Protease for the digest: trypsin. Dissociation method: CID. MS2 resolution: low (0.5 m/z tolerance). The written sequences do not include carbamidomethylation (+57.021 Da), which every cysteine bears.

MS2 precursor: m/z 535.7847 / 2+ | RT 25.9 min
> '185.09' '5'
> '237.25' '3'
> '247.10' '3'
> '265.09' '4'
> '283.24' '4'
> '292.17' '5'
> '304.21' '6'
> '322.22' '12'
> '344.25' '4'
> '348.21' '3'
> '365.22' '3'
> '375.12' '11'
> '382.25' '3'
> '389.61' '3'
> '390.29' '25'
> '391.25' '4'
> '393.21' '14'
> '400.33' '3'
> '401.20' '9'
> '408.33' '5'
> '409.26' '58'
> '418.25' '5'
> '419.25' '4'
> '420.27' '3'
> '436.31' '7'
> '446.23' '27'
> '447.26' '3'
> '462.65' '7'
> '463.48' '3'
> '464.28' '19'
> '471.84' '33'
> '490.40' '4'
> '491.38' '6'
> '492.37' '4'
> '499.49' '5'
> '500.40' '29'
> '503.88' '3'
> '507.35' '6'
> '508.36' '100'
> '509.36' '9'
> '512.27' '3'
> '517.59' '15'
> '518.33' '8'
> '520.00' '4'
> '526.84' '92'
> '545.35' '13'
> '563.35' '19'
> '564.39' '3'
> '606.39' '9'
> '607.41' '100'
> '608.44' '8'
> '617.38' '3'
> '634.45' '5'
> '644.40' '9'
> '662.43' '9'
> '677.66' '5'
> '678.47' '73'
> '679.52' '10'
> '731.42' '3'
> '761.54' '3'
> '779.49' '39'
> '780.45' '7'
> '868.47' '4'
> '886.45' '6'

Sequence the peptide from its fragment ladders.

The neutral mass is 1069.555 Da for the 2+ precursor at m/z 535.7847.

Take water plus a proton (19.018) as the start and read the y series from the C-terminus:
y 185.09: +166.07 = a gap of unknown composition
y 322.22: +137.13 = H
y 409.26: +87.04 = S
y 508.36: +99.10 = V
y 607.41: +99.05 = V
y 678.47: +71.06 = A
y 779.49: +101.02 = T
How far from the last y ion to MH+? 291.07 = possibly C(+57.02) + M, or K/Q + Y (order not shown)

The b-ion series, read from the N-terminus, with a start of 1.007 (one proton):
b 292.17: +291.16 = possibly C(+57.02) + M, or K/Q + Y (order not shown)
b 393.21: +101.04 = T
b 464.28: +71.07 = A
b 563.35: +99.07 = V
b 662.43: +99.08 = V
b 886.45: +224.02 = possibly H + S (order not shown)
How far from the last b ion to MH+ minus water? 166.10 = a gap of unknown composition

Combined: [gap 291.16]TAVVSH[gap 166.07]. These steps give only the mass of each gap.

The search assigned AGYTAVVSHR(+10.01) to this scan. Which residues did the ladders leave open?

The gap of 291.16 is AGY, calculated 291.122.
The gap of 166.07 is R(+10.01), calculated 166.109.
Its calculated mass is 1069.554 Da, and the precursor gives 1069.555.

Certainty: high
Marked peaks: 185.09 -> y(1), 322.22 -> y(2), 409.26 -> y(3), 508.36 -> y(4), 607.41 -> y(5), 678.47 -> y(6), 779.49 -> y(7), 390.29 -> y(7) 2+, 471.84 -> y(8) 2+, 500.40 -> y(9) 2+, 292.17 -> b(3), 393.21 -> b(4), 464.28 -> b(5), 563.35 -> b(6), 662.43 -> b(7), 886.45 -> b(9), 490.40 -> y(4)-H2O, 761.54 -> y(7)-H2O, 375.12 -> b(4)-H2O, 446.23 -> b(5)-H2O, 545.35 -> b(6)-H2O, 644.40 -> b(7)-H2O, 731.42 -> b(8)-H2O, 868.47 -> b(9)-H2O, 365.22 -> a(4), 436.31 -> a(5), 634.45 -> a(7), 526.84 -> precursor-H2O 2+, 447.26 -> b(5)-H2O isotope, 509.36 -> y(4) isotope, 564.39 -> b(6) isotope, 608.44 -> y(5) isotope, 679.52 -> y(6) isotope, 780.45 -> y(7) isotope